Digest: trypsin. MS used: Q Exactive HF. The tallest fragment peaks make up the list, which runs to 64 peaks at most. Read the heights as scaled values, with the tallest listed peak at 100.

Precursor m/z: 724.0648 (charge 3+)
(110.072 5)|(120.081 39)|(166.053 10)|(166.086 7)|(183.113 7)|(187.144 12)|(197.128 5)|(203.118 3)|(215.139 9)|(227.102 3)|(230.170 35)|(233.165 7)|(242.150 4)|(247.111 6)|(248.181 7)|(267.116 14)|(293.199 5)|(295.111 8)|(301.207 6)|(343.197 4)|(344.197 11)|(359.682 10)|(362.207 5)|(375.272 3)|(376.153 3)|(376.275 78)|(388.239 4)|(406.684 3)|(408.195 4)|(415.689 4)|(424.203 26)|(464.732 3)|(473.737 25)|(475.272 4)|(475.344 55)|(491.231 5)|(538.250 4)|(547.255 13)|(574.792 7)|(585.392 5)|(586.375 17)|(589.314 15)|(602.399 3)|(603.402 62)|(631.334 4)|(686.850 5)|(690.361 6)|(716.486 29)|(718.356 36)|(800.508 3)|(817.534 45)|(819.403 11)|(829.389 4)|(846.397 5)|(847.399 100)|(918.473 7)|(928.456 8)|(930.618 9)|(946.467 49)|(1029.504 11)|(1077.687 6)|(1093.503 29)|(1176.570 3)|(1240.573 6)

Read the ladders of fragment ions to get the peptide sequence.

Since the precursor at m/z 724.0648 has charge 3+, its neutral mass is 2169.173 Da.

y series, C-terminal end first, starting from the mass of water plus a proton (19.018):
y1 376.275: +357.257 = K(+229.16)
y2 475.344: +99.069 = V
y3 603.402: +128.058 = Q
y4 716.486: +113.084 = L/I
y5 817.534: +101.048 = T
y6 930.618: +113.084 = L/I
y7 1077.687: +147.069 = F
What remains between the final y ion and the whole peptide (MH+)? 1092.49 = a gap, not read here

Take a proton (1.007) as the start and read the b series from the N-terminus:
b1 301.207: +300.200 = A with the terminal +229.16
b2 388.239: +87.032 = S
b3 475.272: +87.033 = S
b4 589.314: +114.042 = N
b5 718.356: +129.042 = E
b6 847.399: +129.043 = E
b7 946.467: +99.068 = V
b8 1093.503: +147.036 = M(+15.99)
b9 1240.573: +147.070 = F

Sequence matched: [+229.1629]-ASSNEEVM[+15.9949]FLTIQVK[+229.1629] (theoretical mass 2169.176 Da). Caveat: nothing in these steps tells L from I.

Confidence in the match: 99%
Annotated peaks:
376.28 y1
475.34 y2
603.40 y3
716.49 y4
817.53 y5
930.62 y6
1077.69 y7
301.21 b1
388.24 b2
475.27 b3
589.31 b4
718.36 b5
847.40 b6
946.47 b7
1093.50 b8
1240.57 b9
585.39 y3-H2O
586.38 y3-NH3
800.51 y5-NH3
829.39 b6-H2O
928.46 b7-H2O
1029.50 b8-CH4SO
1176.57 b9-CH4SO
690.36 a5
819.40 a6
918.47 a7
187.14 internal LT-CO
197.13 internal LT-H2O
215.14 internal LT
242.15 internal IQ
247.11 internal VM[+15.9949]
267.12 internal M[+15.9949]F-CO
295.11 internal M[+15.9949]F
343.20 internal TIQ
344.20 internal FLT-H2O
362.21 internal FLT
376.15 internal EVM[+15.9949]
408.20 internal M[+15.9949]FL
120.08 imm. F
230.17 intact tag